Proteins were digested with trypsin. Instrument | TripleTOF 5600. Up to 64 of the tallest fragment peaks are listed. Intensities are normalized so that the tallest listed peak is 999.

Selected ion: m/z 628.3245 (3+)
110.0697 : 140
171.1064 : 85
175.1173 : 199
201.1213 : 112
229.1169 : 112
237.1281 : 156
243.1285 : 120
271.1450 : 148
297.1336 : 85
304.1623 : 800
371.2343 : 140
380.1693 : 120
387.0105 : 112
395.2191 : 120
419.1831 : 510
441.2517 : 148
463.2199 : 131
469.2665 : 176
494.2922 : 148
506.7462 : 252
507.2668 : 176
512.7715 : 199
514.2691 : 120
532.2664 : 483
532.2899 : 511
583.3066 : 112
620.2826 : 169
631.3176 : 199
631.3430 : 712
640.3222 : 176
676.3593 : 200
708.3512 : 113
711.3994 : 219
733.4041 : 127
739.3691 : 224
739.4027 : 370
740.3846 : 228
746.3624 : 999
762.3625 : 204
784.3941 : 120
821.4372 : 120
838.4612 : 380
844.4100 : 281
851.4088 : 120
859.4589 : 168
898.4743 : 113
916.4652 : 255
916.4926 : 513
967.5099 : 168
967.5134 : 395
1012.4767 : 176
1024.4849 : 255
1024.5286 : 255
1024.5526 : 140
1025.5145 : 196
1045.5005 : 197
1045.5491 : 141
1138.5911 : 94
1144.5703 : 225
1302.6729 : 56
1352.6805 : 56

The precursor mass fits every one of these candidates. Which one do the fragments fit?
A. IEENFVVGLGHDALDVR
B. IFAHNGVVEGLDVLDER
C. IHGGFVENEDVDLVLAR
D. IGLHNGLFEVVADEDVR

Candidate B. Number of matched b and y ions: 2 for A, 19 for B, 2 for C and 2 for D.

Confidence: 0.99
Explained peaks: 110.07 imm(H) | 175.12 y1 | 201.12 internal-VE-CO | 229.12 internal-VE | 271.15 internal-NGV | 304.16 y2 | 380.17 internal-AHNG | 419.18 y3 | 469.27 b4 | 512.77 b10++ | 514.27 y4-H2O | 532.27 y4 | 583.31 b5 | 631.34 y5 | 640.32 b6 | 676.36 b13++ | 711.40 a7 | 739.40 b7 | 746.36 y6 | 821.44 b8-NH3 | 838.46 b8 | 859.46 y7 | 898.47 y8-H2O | 916.47 y8 | 967.51 b9 | 1024.53 b10 | 1025.51 b10 isotope | 1045.50 y9 | 1144.57 y10